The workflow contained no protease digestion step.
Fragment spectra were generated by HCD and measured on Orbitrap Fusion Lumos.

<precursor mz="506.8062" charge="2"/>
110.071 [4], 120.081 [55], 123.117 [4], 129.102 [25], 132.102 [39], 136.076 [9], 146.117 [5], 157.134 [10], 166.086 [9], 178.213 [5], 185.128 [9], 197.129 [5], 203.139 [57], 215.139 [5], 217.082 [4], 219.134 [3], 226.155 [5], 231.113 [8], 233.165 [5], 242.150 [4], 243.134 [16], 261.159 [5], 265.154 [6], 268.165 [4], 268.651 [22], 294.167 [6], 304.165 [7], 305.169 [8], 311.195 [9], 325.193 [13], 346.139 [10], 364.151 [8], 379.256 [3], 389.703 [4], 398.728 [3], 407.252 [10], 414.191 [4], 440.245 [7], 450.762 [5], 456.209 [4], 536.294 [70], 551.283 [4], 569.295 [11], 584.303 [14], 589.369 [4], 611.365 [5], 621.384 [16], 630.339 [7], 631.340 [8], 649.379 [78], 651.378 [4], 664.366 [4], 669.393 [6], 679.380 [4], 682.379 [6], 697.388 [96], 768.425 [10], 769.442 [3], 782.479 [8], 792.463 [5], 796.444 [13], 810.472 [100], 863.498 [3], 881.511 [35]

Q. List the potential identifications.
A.
* KPTEGALIAL [98%]

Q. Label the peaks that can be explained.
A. y1 = 132.102; y2 = 203.139; b2 = 226.155; b6 = 584.303; b7 = 697.388; b8 = 810.472; b9 = 881.511; y2-H2O = 185.128; y8-H2O = 769.442; b7-H2O = 679.380; b8-H2O = 792.463; b9-H2O = 863.498; a7 = 669.393; a8 = 782.479; GAL internal = 242.150; PTEGA internal = 456.209; PTEGAL internal = 569.295

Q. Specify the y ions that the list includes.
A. y1 and y2.

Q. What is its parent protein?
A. Calcium-transporting ATPase type 2C member 1 (ATP2C1, P98194), residues 424 to 433.